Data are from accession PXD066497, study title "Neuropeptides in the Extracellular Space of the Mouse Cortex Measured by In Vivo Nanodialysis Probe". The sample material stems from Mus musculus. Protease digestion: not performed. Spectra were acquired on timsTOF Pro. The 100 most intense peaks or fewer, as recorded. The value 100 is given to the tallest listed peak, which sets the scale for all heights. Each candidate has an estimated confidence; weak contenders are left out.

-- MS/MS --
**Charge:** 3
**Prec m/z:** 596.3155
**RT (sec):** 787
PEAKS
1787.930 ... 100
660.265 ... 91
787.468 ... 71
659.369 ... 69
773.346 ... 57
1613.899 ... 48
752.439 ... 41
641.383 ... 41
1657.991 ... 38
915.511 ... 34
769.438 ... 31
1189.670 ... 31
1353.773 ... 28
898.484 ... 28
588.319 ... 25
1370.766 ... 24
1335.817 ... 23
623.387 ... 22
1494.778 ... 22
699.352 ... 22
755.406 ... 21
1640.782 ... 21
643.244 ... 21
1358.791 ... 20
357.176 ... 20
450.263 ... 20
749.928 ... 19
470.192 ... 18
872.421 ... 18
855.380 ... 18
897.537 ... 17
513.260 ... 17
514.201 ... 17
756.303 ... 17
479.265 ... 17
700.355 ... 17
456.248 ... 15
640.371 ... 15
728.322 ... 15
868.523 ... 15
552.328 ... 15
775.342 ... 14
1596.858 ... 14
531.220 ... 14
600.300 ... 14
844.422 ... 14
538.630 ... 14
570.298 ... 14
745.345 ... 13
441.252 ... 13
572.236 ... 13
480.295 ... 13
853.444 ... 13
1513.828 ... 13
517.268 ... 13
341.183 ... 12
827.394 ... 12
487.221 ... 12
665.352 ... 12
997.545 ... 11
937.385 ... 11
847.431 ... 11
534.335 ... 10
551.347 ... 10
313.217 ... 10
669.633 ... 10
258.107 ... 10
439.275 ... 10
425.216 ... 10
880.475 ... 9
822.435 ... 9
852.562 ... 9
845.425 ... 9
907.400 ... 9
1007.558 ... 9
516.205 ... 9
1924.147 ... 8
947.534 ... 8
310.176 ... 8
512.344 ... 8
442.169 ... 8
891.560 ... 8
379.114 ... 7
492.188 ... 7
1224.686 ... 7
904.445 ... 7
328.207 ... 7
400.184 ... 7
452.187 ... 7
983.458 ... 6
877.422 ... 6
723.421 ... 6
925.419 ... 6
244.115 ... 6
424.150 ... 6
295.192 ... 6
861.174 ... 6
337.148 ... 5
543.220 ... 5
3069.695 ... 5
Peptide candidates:
  (ac)-MDKNELVQKAKLAEQ, very strong
Modifications: acetylation on the N-terminus
Share of listed intensity explained: 37%
Bond coverage: 10 of 14
Stretches of unproven order: K11-Q15
Interpreted peaks:
258.11 y2-H2O
357.18 internal NEL
514.20 b4-NH3
531.22 b4
538.63 y14^3
600.30 b10^2
643.24 b5-NH3
659.37 y6
660.27 b5
749.93 y13^2
773.35 b6
787.47 y7
844.42 a7
845.43 a7 iso1
855.38 b7-NH3
872.42 b7
898.48 y8-NH3
915.51 y8
983.46 b8-NH3
997.55 y9-NH3
1370.77 y12
1494.78 b13-NH3
1596.86 y14-NH3
1613.90 y14